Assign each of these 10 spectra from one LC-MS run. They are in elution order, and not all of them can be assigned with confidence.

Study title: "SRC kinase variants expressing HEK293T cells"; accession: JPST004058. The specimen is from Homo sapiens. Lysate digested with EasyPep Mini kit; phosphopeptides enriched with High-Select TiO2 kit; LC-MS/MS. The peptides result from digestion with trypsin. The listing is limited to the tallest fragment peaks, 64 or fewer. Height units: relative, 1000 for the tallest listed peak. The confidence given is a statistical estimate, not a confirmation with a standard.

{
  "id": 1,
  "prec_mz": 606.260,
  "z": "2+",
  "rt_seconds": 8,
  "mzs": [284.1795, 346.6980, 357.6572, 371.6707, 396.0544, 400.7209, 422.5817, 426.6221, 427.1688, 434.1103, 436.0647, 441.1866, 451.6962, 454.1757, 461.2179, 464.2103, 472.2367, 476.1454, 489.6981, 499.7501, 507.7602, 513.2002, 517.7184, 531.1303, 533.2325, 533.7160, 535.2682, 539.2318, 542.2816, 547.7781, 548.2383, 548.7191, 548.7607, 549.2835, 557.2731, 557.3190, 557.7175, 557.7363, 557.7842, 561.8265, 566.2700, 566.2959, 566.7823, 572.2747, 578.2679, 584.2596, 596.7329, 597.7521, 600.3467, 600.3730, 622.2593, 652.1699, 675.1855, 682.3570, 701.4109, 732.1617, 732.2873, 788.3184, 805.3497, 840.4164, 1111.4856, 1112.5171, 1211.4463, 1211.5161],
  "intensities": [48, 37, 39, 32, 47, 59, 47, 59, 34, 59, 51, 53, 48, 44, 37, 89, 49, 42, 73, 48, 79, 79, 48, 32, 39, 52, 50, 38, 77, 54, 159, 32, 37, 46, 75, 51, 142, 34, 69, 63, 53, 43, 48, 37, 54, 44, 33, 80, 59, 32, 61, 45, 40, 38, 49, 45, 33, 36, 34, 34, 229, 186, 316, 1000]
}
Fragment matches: nothing assigned
Peptide call: unknown
Neutral mass: 1210.505 Da

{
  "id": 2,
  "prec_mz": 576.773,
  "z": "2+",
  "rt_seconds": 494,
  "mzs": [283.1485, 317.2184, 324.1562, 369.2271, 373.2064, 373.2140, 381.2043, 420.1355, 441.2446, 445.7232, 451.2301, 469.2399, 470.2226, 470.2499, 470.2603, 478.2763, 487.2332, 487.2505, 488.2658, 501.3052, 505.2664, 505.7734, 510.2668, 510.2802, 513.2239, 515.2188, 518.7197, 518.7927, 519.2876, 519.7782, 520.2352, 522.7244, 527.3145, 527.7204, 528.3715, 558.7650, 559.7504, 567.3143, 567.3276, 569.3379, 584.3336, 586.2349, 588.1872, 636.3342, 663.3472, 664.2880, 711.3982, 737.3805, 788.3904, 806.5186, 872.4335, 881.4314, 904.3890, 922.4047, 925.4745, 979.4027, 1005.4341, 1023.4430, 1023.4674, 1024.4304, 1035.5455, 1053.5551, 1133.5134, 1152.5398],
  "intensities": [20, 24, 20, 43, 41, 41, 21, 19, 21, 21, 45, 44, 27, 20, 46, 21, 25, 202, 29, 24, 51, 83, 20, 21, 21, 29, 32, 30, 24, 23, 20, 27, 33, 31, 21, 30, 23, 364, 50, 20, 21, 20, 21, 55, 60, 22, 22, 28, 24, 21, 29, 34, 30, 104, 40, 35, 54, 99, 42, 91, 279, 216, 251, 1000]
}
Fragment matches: nothing assigned
Peptide call: unassigned
Neutral mass: 1151.531 Da

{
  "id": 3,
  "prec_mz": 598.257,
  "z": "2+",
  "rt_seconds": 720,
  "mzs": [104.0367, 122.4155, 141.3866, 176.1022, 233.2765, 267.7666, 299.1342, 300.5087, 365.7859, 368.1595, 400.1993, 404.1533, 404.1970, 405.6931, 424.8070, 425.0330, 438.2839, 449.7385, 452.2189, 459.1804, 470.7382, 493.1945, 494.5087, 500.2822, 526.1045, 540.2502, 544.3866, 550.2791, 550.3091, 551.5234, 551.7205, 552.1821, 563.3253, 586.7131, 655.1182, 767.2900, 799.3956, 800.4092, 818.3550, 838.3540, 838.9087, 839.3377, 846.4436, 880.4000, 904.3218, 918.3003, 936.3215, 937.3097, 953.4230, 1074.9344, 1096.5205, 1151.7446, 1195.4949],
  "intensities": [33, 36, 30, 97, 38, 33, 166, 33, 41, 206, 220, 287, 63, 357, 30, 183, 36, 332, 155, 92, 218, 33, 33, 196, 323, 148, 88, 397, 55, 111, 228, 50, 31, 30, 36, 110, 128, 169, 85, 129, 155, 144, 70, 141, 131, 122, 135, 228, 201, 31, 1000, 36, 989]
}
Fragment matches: nothing assigned
Peptide call: no peptide assigned
Neutral mass: 1194.499 Da

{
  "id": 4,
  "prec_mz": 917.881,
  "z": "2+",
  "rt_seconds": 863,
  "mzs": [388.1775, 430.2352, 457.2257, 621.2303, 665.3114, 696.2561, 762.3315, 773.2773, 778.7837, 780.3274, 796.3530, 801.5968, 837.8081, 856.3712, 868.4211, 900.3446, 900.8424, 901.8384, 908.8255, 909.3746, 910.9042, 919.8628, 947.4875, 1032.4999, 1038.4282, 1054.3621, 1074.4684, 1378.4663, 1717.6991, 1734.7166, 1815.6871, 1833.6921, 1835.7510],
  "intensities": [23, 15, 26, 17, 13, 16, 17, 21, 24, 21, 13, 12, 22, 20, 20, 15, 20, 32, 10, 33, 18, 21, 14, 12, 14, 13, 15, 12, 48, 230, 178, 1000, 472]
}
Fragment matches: nothing assigned
Peptide call: no peptide assigned
Neutral mass: 1833.747 Da

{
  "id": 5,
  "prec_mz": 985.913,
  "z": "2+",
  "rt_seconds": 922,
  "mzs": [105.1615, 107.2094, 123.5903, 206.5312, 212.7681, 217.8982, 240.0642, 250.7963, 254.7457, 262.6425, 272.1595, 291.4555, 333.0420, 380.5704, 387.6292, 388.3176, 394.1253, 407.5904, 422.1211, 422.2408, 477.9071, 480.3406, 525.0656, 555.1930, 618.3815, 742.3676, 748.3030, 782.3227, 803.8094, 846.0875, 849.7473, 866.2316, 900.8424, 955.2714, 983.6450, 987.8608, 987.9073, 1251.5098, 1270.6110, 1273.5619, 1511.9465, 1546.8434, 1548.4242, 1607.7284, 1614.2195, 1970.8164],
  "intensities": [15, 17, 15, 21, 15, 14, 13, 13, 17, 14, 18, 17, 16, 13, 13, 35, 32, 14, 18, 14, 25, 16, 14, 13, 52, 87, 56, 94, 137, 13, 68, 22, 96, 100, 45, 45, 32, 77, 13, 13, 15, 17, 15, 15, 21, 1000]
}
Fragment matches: nothing assigned
Peptide call: unidentified
Neutral mass: 1969.811 Da

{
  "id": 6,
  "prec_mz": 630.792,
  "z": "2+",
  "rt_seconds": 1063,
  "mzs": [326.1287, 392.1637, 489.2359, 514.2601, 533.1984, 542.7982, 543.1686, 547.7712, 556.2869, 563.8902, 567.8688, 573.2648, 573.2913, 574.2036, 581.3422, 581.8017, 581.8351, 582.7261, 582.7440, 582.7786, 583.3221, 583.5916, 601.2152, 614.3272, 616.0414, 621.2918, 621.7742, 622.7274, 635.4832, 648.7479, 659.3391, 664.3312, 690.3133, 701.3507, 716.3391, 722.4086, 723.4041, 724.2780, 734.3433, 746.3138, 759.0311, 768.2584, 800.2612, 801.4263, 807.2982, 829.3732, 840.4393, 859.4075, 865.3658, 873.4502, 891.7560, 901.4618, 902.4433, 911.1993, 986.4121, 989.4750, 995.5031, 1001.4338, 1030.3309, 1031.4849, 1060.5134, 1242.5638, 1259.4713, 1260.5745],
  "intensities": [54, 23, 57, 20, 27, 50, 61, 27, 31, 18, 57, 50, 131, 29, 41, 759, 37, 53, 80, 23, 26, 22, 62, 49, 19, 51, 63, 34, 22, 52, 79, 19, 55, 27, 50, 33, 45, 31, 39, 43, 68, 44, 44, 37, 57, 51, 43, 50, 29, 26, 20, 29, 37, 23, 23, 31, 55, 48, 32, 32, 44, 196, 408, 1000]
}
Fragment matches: nothing assigned
Peptide call: unassigned
Neutral mass: 1259.569 Da

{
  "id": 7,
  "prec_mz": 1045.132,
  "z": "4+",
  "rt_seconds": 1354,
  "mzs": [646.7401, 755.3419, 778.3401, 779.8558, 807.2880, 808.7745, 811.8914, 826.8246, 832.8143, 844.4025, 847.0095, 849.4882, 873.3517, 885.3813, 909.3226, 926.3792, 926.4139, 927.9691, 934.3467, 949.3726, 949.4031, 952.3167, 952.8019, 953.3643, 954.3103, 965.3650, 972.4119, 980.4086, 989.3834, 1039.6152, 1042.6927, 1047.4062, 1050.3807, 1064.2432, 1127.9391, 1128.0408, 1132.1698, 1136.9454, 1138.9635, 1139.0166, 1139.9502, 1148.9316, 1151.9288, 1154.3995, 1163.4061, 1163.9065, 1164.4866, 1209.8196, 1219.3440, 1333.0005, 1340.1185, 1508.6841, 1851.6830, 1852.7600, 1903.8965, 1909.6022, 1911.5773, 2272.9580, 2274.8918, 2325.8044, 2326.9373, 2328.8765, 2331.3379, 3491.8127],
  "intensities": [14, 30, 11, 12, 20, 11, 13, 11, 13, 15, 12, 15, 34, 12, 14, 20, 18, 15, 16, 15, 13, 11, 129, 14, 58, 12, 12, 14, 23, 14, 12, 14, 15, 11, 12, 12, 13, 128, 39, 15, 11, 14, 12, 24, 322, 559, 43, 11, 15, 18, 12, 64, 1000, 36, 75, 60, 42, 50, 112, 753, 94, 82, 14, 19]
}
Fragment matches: nothing assigned
Peptide call: unassigned
Neutral mass: 4176.499 Da

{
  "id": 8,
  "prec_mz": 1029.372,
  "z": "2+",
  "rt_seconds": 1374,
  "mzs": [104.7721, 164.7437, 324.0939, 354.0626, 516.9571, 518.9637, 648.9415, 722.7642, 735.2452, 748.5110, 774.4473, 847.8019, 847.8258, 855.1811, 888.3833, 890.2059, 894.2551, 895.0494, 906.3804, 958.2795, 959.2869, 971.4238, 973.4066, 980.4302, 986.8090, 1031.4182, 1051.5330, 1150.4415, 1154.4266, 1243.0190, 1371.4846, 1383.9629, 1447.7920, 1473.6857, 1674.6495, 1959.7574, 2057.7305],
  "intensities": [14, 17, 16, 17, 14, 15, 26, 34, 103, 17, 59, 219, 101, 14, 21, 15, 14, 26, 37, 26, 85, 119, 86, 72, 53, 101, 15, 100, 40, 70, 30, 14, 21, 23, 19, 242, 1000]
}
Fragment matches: nothing assigned
Peptide call: not identified
Neutral mass: 2056.729 Da

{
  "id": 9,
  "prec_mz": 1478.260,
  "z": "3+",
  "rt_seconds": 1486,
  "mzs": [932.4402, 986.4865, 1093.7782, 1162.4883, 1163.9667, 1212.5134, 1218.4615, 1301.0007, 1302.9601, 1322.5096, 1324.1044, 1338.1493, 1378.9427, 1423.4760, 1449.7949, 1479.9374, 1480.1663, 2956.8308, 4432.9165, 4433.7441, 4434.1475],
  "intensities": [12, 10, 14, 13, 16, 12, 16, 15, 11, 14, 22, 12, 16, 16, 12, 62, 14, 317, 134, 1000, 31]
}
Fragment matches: nothing assigned
Peptide call: no confident match
Neutral mass: 4431.758 Da

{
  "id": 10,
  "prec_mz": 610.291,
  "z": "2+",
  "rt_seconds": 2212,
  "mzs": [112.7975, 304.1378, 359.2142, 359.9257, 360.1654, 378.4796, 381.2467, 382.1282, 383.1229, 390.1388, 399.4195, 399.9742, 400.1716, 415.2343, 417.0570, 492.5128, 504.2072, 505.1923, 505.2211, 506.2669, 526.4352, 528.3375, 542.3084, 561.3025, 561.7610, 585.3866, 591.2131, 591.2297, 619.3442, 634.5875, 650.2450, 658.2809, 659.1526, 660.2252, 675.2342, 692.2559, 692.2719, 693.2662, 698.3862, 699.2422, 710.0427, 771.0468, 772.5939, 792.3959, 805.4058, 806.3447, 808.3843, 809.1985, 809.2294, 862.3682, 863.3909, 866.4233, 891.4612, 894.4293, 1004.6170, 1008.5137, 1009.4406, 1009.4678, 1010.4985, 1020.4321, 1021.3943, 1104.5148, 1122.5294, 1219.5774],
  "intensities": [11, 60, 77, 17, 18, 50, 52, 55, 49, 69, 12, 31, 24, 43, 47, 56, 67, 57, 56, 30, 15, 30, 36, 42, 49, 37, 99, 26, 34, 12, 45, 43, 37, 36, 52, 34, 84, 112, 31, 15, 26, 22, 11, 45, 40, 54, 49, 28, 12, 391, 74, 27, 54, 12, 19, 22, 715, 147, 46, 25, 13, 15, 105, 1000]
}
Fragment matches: nothing assigned
Peptide call: unidentified
Neutral mass: 1218.567 Da